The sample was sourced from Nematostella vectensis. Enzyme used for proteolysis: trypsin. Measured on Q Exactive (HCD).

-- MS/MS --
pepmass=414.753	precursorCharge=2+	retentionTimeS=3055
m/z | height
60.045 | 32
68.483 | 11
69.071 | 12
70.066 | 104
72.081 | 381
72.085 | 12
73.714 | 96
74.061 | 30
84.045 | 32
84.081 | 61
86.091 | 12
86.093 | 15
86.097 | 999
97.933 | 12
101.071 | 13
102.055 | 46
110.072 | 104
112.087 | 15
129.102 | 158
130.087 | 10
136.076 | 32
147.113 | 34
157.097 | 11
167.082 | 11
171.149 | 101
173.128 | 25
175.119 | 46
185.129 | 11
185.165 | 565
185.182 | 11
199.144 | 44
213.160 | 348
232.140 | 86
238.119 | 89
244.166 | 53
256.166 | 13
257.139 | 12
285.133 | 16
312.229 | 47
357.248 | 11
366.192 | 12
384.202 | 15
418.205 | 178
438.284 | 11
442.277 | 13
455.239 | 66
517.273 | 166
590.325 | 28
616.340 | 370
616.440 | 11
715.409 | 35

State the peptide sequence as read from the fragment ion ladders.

Precursor record: m/z 414.753 | charge 2+ | neutral mass 827.491 Da.

y ladder (C-terminus first), start = water + proton (19.018):
y1 175.119: +156.101 = R
y2 232.140: +57.021 = G
y ion 418.205: +186.065 = a gap consistent with W, or A + D, or E + G
y ion 517.273: +99.068 = V
y ion 616.340: +99.067 = V
y ion 715.409: +99.069 = V
Going from the last y ion to the whole peptide (MH+): 113.09 = L/I

The b series goes from the N-terminus, and its starting value is a proton (1.007):
b2 213.160: +212.153 = a gap consistent with L/I + V
b3 312.229: +99.069 = V

The steps fix LVVV[186.065 Da]GR, where a mass stands for residues that they leave open. L = Leu or Ile.

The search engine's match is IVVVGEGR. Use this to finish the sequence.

The gap of 186.065 is GE, calculated 186.064.
The peptide's calculated mass is 827.487 Da.

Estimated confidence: secure
What each peak is: [(72.081, "imm. V"), (84.045, "imm. E-H2O"), (86.097, "imm. L/I"), (102.055, "imm. E"), (112.087, "imm. R-NH3"), (129.102, "VG-CO internal"), (157.097, "VG internal"), (171.149, "VV-CO internal"), (175.119, "y1"), (185.165, "a2"), (199.144, "VV internal"), (213.160, "b2"), (232.140, "y2"), (256.166, "VVG internal"), (312.229, "b3"), (418.205, "y4"), (517.273, "y5"), (616.340, "y6"), (715.409, "y7")]